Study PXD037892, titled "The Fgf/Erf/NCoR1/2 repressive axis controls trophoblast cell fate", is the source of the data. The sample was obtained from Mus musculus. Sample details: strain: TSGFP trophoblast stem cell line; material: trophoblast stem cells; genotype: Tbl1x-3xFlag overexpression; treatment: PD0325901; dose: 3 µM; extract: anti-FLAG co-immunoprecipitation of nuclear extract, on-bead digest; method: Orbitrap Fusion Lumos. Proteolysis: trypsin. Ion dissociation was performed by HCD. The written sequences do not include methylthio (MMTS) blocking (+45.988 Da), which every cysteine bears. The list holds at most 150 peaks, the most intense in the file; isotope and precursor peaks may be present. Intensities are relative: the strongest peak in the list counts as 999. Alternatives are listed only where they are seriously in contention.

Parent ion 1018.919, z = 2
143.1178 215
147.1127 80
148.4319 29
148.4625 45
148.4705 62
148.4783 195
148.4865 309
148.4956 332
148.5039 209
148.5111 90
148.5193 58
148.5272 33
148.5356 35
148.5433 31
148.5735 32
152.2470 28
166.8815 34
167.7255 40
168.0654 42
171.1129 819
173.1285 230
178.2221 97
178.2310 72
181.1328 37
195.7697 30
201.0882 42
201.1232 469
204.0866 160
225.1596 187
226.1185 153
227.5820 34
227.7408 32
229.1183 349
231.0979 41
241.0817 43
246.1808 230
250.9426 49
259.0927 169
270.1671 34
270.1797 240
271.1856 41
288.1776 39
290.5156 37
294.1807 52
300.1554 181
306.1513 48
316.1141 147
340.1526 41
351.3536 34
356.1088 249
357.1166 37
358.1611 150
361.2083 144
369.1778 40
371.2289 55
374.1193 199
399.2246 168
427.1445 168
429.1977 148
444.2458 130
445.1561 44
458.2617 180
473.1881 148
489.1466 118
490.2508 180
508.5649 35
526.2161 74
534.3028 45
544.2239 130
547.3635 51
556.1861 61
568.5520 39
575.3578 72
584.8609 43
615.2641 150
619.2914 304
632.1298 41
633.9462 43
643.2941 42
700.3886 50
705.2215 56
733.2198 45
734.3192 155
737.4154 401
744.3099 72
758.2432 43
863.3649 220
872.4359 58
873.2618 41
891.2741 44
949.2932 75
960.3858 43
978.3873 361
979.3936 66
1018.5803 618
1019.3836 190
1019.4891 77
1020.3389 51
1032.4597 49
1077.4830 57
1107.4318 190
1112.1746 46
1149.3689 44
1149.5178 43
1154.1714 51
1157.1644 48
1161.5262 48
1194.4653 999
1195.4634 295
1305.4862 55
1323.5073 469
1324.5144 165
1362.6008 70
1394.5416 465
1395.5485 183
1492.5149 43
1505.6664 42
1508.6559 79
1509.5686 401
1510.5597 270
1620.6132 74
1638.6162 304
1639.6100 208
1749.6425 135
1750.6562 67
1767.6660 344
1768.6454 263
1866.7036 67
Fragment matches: 147.1127 y1 +K, 246.1808 y2 +V, 361.2083 y3 +D, 490.2508 y4 +E, 619.2914 y5 +E, 734.3192 y6 +D, 863.3649 y7 +E, 978.3873 y8 +D, 1107.4318 y9 +E, 1194.4653 y10 +S, 1323.5073 y11 +E, 1394.5416 y12 +A, 1509.5686 y13 +D, 1638.6162 y14 +E, 1767.6660 y15 +E, 171.1129 b2 +VA, 270.1797 b3 +V, 399.2246 b4 +E, 643.2941 b6 +ED, 960.3858 y8-H2O, 1305.4862 y11-H2O, 1620.6132 y14-H2O, 1749.6425 y15-H2O, 143.1178 a2, 371.2289 a4, 201.0882 AE internal, 201.1232 VE-CO internal, 229.1183 VE internal, 231.0979 EE-CO internal, 241.0817 EE-H2O internal, 259.0927 EE internal, 300.1554 AVE internal, 316.1141 EDA internal, 340.1526 VEE-H2O internal, 356.1088 EED-H2O internal, 358.1611 VEE internal, 374.1193 EED internal, 429.1977 AVEE internal, 445.1561 EEDA internal, 473.1881 VEED internal, 489.1466 EDED internal, 271.1856 b3 M+1, 979.3936 y8 M+1, 1195.4634 y10 M+1, 1324.5144 y11 M+1, 1395.5485 y12 M+1, 1510.5597 y13 M+1, 1639.6100 y14 M+1, 1750.6562 y15-H2O M+1
Rank 1: VAVEEDAESEDEDEEDVK 99%
Modifications: none
Monoisotopic mass: 2035.8229 Da
Explained intensity: 60%
Cleavages seen: 16 of 17
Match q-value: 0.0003
Observed mass: 2035.823 Da